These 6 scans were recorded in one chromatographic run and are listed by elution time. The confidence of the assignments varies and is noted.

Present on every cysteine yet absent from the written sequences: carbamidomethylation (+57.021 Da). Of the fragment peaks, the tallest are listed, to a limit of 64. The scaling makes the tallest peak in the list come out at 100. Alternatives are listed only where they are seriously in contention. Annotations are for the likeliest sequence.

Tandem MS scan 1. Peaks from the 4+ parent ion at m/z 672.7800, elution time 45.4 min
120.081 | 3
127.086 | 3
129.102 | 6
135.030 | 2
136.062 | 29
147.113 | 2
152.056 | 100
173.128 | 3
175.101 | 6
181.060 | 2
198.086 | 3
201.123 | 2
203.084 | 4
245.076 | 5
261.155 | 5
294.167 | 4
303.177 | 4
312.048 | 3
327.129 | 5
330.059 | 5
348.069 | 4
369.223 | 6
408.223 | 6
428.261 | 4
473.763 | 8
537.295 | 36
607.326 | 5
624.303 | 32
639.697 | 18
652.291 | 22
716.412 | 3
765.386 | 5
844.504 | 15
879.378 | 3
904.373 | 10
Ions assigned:
m/z 147.11: y1 +K
m/z 261.16: y2 +N
m/z 408.22: y3 +F
m/z 652.29: y5 +DE
m/z 129.10: y1-H2O
m/z 198.09: b2-H3PO4
m/z 327.13: b3-H3PO4
m/z 120.08: F immonium
Proposed peptide: S(+79.97)QEEPKDTFEHDPSESIDEFNK - 0.70 / SQEEPKDTFEHDPS(+79.97)ESIDEFNK - 0.10 / SQEEPKDTFEHDPSES(+79.97)IDEFNK - 0.05
The fragments leave the site open.

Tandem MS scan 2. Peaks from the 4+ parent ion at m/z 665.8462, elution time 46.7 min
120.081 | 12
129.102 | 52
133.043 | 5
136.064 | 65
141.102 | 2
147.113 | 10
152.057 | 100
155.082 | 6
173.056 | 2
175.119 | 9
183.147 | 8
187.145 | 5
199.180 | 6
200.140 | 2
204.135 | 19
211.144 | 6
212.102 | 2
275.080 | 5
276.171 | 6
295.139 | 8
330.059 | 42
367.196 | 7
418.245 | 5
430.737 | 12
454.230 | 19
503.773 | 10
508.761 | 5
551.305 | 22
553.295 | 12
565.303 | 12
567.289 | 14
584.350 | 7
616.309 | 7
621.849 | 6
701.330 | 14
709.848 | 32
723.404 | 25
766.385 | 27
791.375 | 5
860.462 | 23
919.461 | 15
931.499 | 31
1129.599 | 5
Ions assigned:
m/z 147.11: y1 +K
m/z 204.14: y2 +G
m/z 367.20: y3 +Y
m/z 454.23: y4 +S
m/z 553.30: y5 +V
m/z 723.40: y7 +GI
m/z 860.46: y8 +H
m/z 430.74: y8++
m/z 931.50: y9 +A
m/z 709.85: y13++
m/z 766.39: y14++ +L
m/z 200.14: b2 +KA
m/z 418.25: b4 +AF
m/z 919.46: b10
m/z 508.76: b11++ +P
m/z 1129.60: b12 +L
m/z 565.30: b12++
m/z 621.85: b13++ +L
m/z 129.10: y1-H2O
m/z 701.33: y13-NH3++
m/z 155.08: internal GP
m/z 173.06: internal GD
m/z 211.14: internal PL
m/z 212.10: internal GGP
m/z 275.08: internal CN
m/z 276.17: internal FK
m/z 120.08: F immonium
m/z 133.04: C(cam) immonium
Proposed peptide: KAAFKGDSGGPLLCNNVAHGIVSYGK - 0.99
Bond coverage: 14 of 25
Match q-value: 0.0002
Residues whose order the peaks leave open: K1-A2, A3-F4, K5-G10, C14-V17, G20-I21

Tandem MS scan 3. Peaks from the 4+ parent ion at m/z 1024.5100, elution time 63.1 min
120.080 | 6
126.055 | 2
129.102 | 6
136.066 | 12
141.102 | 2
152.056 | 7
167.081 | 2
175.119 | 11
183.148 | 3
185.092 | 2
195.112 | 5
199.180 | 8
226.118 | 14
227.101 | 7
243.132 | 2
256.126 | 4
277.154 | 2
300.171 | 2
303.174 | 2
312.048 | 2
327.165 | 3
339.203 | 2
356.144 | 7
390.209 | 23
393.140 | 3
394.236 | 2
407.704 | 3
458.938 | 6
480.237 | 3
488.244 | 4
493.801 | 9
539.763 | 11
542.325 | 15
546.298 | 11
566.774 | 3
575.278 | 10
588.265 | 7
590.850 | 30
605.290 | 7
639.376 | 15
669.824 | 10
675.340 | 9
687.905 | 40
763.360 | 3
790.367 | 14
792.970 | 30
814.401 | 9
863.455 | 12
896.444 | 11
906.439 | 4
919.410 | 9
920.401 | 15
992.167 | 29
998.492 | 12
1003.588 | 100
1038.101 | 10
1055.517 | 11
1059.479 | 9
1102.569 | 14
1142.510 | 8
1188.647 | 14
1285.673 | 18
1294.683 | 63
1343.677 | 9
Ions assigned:
m/z 175.12: y1 +R
m/z 493.80: y9++
m/z 542.33: y10++ +P
m/z 590.85: y11++ +P
m/z 394.24: y11+++
m/z 639.38: y12++ +P
m/z 687.91: y13++ +P
m/z 458.94: y13+++
m/z 792.97: y15++ +PL
m/z 1003.59: y19++
m/z 605.29: b5
m/z 1038.10: y20-H3PO4++
m/z 1188.65: y23-H3PO4++
m/z 588.27: b5-NH3
m/z 906.44: b8-H2O
m/z 195.11: internal PP
m/z 226.12: internal PQ
m/z 243.13: internal LE
m/z 277.15: internal YL
m/z 120.08: F immonium
Proposed peptide: QYLEAFATATASGVPNGEDS(+79.97)PPQVPLPPPPPPPPRPVAR - 0.85
Bond coverage: 9 of 38
Residues whose order the peaks leave open: Q1-A5, F6-S20, P21-V24, P25-L26, P31-A38

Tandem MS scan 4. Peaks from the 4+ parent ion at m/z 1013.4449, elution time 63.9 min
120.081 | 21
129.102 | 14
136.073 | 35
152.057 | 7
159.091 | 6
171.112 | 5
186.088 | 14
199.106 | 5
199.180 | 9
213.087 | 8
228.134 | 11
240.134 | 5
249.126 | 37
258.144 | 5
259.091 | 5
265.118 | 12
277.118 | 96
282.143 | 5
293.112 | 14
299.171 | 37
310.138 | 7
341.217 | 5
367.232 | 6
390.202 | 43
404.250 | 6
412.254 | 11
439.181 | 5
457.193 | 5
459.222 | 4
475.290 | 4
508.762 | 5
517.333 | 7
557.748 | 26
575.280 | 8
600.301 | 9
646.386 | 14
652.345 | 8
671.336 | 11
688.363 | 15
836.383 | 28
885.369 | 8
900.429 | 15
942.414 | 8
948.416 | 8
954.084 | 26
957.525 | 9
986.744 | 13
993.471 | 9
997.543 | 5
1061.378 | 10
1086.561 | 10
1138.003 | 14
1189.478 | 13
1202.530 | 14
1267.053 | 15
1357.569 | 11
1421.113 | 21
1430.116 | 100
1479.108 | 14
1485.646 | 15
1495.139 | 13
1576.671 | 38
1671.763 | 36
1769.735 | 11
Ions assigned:
m/z 404.25: y3 +KEK
m/z 517.33: y4 +L
m/z 942.41: y7 +S(+79.97)EE
m/z 1769.74: y14
m/z 885.37: y14++
m/z 986.74: y23+++
m/z 277.12: b2 +FE
m/z 390.20: b3 +I
m/z 688.36: b6 +INA
m/z 129.10: y1-H2O
m/z 258.14: y2-H2O
m/z 957.53: y8-H3PO4
m/z 1086.56: y9-H3PO4
m/z 1671.76: y14-H3PO4
m/z 836.38: y14-H3PO4++
m/z 900.43: y15-H3PO4++
m/z 993.47: y16-H3PO4++
m/z 1138.00: y18-H3PO4++
m/z 1202.53: y19-H3PO4++
m/z 1267.05: y20-H3PO4++
m/z 1495.14: y24-H3PO4++
m/z 1576.67: y25-H3PO4++
m/z 600.30: b5-NH3
m/z 671.34: b6-NH3
m/z 249.13: a2
m/z 171.11: internal PT-CO
m/z 186.09: internal NA
m/z 199.11: internal PT
m/z 213.09: internal PD
m/z 228.13: internal IN
m/z 259.09: internal EE
m/z 265.12: internal YE-CO
m/z 293.11: internal YE
m/z 299.17: internal INA
m/z 341.22: internal IIN
m/z 412.25: internal IINA
m/z 457.19: internal EPTE
m/z 120.08: F immonium
m/z 136.07: Y immonium
m/z 159.09: W immonium
Proposed peptide: FEIINAIYEPTEEECEWKPDEEDEIS(+79.97)EELKEK - 0.99
Bond coverage: 8 of 31
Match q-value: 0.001
Residues whose order the peaks leave open: F1-E2, I4-A6, I7-E9, P10-K18, P19-I25, S26-E28, K30-K32

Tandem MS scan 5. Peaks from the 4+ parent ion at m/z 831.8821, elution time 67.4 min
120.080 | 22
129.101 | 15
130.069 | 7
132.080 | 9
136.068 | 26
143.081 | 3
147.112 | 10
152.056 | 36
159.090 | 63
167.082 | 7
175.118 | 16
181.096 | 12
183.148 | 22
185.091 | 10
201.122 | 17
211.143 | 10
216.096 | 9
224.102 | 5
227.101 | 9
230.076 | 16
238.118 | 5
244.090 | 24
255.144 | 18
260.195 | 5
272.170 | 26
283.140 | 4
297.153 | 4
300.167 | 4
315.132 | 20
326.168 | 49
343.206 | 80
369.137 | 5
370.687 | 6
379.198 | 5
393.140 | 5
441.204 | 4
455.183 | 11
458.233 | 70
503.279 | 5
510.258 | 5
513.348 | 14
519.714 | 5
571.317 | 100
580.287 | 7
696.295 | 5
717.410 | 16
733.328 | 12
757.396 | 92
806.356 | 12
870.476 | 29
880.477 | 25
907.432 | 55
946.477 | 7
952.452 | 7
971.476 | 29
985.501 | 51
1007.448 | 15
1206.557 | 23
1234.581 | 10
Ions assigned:
m/z 175.12: y1 +R
m/z 272.17: y2 +P
m/z 343.21: y3 +A
m/z 458.23: y4 +D
m/z 571.32: y5 +L
m/z 757.40: y6 +W
m/z 379.20: y6++
m/z 870.48: y7 +L
m/z 985.50: y8 +D
m/z 244.09: b2 +NE
m/z 315.13: b3 +A
m/z 255.14: y2-NH3
m/z 441.20: y4-NH3
m/z 370.69: y6-NH3++
m/z 369.14: b4-NH3
m/z 455.18: b5-H3PO4
m/z 696.30: b8-H3PO4
m/z 216.10: a2
m/z 143.08: internal AA
m/z 167.08: internal PS-H2O
m/z 183.15: internal PI-CO
m/z 185.09: internal PS
m/z 211.14: internal PI
m/z 283.14: internal GPGA
m/z 300.17: internal LW
m/z 326.17: internal PID
m/z 159.09: W immonium
Proposed peptide: NEAAS(+79.97)PGSGGGGGGLGPGAHGYGPSPIDLWLDAPR - 0.60 / NEAASPGSGGGGGGLGPGAHGYGPS(+79.97)PIDLWLDAPR - 0.15 / NEAASPGS(+79.97)GGGGGGLGPGAHGYGPSPIDLWLDAPR - 0.10
The fragments leave the site open.

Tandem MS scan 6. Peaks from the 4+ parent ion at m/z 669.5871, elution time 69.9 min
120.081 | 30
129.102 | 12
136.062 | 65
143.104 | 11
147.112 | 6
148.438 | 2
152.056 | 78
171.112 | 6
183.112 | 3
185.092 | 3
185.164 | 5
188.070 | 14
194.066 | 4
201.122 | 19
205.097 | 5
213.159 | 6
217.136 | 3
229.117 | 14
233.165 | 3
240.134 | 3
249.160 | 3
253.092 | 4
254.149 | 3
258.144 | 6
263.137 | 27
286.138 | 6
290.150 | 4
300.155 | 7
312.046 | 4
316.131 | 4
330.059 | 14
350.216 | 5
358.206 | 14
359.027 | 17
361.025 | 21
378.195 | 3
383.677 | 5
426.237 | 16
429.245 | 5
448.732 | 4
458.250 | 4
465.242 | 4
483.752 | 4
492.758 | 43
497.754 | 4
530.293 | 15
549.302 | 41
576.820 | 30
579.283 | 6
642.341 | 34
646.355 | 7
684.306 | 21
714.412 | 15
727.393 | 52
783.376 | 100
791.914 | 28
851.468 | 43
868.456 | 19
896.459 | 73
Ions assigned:
m/z 147.11: y1 +K
m/z 213.16: b2 +VI
m/z 350.22: b3 +H
m/z 465.24: b4 +D
m/z 579.28: b5 +N
m/z 290.15: b5++
m/z 783.38: b7 +FG
m/z 896.46: b8 +I
m/z 448.73: b8++
m/z 129.10: y1-H2O
m/z 258.14: y2-NH3
m/z 358.21: y3-H3PO4
m/z 429.25: y4-H3PO4
m/z 530.29: y5-H3PO4
m/z 714.41: y7-H3PO4
m/z 851.47: y8-H3PO4
m/z 426.24: y8-H3PO4++
m/z 576.82: y11-H3PO4++
m/z 642.34: y12-H3PO4++
m/z 727.39: y14-H3PO4++
m/z 791.91: y15-H3PO4++
m/z 383.68: b7-NH3++
m/z 185.16: a2
m/z 171.11: internal GI
m/z 183.11: internal TV-H2O
m/z 201.12: internal TV
m/z 205.10: internal FG
m/z 229.12: internal VE
m/z 253.09: internal HD
m/z 286.14: internal VEG
m/z 300.16: internal EGL
m/z 120.08: F immonium
Proposed peptide: VIHDNFGIVEGLMTTVHAITAT(+79.97)QK - 0.90 / VIHDNFGIVEGLMTTVHAIT(+79.97)ATQK - 0.10
The fragments leave the site open.
Bond coverage: 7 of 23
Residues whose order the peaks leave open: V1-I2, F6-G7, V9-Q23

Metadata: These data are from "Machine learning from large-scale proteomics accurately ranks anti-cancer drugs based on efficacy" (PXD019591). Sample source (organism): Homo sapiens. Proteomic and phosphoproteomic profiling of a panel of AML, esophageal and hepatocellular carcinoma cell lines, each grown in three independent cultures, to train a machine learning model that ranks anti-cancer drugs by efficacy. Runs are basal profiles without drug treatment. Sample conditions: material: cancer cell line. Protease: trypsin. The spectra were recorded on Q Exactive Plus.